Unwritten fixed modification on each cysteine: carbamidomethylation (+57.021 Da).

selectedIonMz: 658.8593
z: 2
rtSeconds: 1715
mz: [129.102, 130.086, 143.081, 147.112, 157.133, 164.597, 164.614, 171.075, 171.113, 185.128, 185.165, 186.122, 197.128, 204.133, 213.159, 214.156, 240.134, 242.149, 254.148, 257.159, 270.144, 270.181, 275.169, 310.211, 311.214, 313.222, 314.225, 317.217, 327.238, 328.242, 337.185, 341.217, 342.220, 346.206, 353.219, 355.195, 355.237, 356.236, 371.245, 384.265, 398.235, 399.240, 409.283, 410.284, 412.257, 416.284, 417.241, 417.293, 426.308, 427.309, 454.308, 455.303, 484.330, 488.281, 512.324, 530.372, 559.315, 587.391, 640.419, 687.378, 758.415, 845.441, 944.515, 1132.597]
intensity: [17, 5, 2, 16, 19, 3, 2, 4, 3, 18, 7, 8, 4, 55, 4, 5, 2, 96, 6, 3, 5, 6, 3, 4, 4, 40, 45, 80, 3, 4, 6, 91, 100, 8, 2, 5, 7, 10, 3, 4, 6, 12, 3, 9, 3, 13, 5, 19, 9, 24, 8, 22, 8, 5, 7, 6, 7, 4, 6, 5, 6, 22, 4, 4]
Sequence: ALSTVSAQAAAAQK
How sure: 0.90
Modified residues: none | Calculated monoisotopic mass: 1315.7096 Da | Precursor error: -4.2 ppm | Intensity explained: 17% | Bonds covered: 11 of 13 | Source protein: TATA-box binding protein associated factor 4 (Taf4, E9QAP7) | Neutral mass: 1315.704 Da
Peak annotations: y1-H2O+ (129.102) | y1-NH3+ (130.086) | y1+ (147.112) | a2+ (157.133) | b2+ (185.128) | b3-H2O+ (254.148) | y2-H2O+ (257.159) | y2+ (275.169) | y3+ (346.206) | b4-H2O+ (355.195) | y4+ (417.241) | y5+ (488.281) | b6+ (559.315) | y7+ (687.378) | b8+ (758.415) | y9+ (845.441) | y10+ (944.515) | y12+ (1132.597)

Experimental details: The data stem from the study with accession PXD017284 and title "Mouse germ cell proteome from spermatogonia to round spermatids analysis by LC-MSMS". Sample from Mus musculus. Conditions of this sample: material: male germ cells; fraction: fraction 4. The digesting enzyme was trypsin. Fragment spectra were generated by HCD and measured on Q Exactive HF.